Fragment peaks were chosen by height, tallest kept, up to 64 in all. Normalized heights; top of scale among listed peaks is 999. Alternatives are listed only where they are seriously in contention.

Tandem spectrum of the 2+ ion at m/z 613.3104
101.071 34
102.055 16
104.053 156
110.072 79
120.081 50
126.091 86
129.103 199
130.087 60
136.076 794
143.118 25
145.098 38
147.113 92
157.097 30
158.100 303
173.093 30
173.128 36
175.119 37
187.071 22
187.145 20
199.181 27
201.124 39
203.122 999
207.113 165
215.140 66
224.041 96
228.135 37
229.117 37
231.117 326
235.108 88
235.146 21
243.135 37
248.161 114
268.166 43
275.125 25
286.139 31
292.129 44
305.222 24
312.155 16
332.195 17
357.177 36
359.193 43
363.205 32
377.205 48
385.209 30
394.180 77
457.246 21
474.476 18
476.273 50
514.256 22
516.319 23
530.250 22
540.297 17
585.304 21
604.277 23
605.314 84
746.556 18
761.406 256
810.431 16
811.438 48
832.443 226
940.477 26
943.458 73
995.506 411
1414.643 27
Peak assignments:
203.122 a2
136.076 imm Y
995.506 y9
231.117 b2
761.406 y7
832.443 y8
129.103 y1-H2O
207.113 int. YA-CO
104.053 imm M
248.161 y2
147.113 y1
235.108 int. YA
605.314 y5
394.180 b3
130.087 y1-NH3
476.273 y4
377.205 y3
292.129 int. YAG
359.193 y3-H2O
201.124 int. VE-CO
229.117 int. VE
228.135 int. AGV
357.177 int. AGVE
286.139 int. GVE
385.209 int. GVEV
157.097 int. GV
102.055 imm E
Candidate: MVYAGVEVETK
Confidence: almost certain, 99%
Share of listed intensity explained: 74%
Bond coverage: 8 of 10
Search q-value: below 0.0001
From protein: Uncharacterized metallophosphoesterase YunD (yunD, O32133)
Location: 386-396
Species: Bacillus subtilis
Measured neutral mass: 1224.606 Da
Order not shown by the fragments: M1-V2, G5-V6

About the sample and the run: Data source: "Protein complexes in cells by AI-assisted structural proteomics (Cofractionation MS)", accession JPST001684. The sample was taken from Bacillus subtilis subsp. subtilis str. 168. Conditions of this sample: strain: 168. The protease here was trypsin. The data come from Q Exactive.